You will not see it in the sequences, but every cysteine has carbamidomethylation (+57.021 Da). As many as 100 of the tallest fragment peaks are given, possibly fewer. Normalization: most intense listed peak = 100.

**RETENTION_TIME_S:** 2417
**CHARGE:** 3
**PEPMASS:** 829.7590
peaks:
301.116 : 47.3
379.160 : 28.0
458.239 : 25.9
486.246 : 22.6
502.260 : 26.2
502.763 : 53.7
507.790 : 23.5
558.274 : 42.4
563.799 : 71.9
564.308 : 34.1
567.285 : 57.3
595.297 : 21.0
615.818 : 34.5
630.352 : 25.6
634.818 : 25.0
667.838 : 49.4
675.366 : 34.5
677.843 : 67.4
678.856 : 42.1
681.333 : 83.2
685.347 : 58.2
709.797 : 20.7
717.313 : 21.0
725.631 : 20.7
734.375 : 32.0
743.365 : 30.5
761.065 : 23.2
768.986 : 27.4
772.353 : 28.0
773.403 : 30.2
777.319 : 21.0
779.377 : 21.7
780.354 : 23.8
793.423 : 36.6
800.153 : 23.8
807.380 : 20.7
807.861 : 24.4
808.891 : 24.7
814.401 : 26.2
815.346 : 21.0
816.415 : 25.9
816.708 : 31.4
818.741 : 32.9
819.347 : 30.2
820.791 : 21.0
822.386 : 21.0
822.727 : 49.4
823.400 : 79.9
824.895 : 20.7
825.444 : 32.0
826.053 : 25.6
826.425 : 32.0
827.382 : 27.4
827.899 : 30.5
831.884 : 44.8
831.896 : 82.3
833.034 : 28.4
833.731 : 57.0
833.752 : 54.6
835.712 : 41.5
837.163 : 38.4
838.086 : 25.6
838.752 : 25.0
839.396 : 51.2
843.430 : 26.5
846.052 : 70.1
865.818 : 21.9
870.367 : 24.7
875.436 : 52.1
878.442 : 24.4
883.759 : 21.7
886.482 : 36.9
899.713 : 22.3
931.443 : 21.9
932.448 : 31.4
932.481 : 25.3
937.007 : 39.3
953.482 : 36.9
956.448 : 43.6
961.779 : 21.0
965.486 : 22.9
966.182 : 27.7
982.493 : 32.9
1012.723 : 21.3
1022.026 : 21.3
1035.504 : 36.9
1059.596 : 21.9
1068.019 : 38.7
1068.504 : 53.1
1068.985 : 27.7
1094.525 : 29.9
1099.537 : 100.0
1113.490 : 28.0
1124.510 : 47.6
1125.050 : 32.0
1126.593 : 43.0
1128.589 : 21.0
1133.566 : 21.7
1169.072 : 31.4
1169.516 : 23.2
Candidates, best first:
1. QHQPLAGTVSNPMPVWNDIINR: probable, 90%
Elemental formula: C109H171N33O32S
Matched intensity: 17%
Bond coverage: 8 of 21
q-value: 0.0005
Precursor neutral mass: 2486.255 Da
Order taken from the database: Q1-A6, T8-V9, S10-N11, P14-V15, W16-N17, D18-R22
Peak annotations:
- b9-17^2, 458.24
- b11-18^2, 558.27
- y9^2, 563.80
- b11^2, 567.29
- b12^2, 615.82
- y5, 630.35
- b6, 675.37
- y11^2, 677.84
- b13^2, 681.33
- b15^2, 779.38
- y15^2, 878.44
- b9, 932.48
- y9, 1126.59
- b11, 1133.57

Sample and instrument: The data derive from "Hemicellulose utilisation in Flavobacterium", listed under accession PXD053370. The sample was obtained from Flavobacterium sp. F52. The sample: strain: DSM2064 (UW101); material: whole cells; medium: minimal A medium with xyloglucan. Protease used: trypsin. Instrument for these spectra: Orbitrap Fusion.